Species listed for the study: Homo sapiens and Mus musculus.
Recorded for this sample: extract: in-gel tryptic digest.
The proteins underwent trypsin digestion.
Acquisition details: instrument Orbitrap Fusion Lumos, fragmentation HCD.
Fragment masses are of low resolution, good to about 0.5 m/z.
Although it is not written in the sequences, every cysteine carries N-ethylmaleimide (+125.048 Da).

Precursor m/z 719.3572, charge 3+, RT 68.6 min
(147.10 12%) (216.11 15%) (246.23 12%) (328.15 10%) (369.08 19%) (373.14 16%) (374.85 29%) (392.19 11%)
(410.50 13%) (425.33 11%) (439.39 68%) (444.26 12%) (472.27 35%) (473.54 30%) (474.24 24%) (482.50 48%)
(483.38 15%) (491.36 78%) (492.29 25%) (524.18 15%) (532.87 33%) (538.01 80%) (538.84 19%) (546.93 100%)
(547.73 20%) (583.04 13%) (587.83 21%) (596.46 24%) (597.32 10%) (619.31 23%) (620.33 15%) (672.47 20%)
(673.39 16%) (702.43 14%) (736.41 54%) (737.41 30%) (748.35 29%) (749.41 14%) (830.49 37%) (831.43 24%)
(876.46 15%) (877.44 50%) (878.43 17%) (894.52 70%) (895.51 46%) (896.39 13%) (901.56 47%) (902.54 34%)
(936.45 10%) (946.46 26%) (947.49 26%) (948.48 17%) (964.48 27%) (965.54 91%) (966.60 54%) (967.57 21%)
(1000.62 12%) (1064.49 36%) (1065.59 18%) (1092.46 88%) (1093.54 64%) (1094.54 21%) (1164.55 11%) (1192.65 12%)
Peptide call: unidentified
Precursor neutral mass: 2155.050 Da